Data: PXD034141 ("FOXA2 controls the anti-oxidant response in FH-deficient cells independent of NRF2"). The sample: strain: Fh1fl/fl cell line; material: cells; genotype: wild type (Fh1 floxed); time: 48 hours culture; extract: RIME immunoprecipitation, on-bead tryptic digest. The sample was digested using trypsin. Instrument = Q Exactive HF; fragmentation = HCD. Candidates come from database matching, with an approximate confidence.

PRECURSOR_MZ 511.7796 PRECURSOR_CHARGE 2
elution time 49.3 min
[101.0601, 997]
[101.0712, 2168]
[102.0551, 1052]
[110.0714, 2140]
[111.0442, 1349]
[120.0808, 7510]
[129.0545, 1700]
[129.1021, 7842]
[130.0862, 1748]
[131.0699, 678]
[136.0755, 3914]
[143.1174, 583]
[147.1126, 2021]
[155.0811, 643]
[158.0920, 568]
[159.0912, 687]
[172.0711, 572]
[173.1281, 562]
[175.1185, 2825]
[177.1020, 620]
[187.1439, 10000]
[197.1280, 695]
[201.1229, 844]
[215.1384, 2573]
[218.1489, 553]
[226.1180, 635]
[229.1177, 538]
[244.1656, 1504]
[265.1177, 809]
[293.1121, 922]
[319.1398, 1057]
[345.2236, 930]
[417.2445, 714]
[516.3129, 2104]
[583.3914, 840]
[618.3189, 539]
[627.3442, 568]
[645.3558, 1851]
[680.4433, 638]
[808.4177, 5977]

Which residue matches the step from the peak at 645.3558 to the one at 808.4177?
Gap 163.0619: tyrosine (Y), residue mass 163.0633.

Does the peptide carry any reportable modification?
No modification to report.

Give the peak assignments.
y1 +R at 175.1185, y3 +LE at 417.2445, y4 +V at 516.3129, y5 +E at 645.3558, y6 +Y at 808.4177, b2 +TL at 215.1384, y1-NH3 at 158.0920, y5-H2O at 627.3442, b2-H2O at 197.1280, a2 at 187.1439, int(EV-CO) at 201.1229, int(EV) at 229.1177, int(YE-CO) at 265.1177, int(YE) at 293.1121, Imm-E at 102.0551, Imm-Y at 136.0755

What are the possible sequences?
TLYEVLER - confident

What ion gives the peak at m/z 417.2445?
Assignment for m/z 417.2445: y3, i.e. the last 3 residues (LER), charge 1+.

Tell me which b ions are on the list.
b2.

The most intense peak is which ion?
Peak at m/z 187.1439, assigned a2: the first 2 residues (TL), charge 1+, minus CO.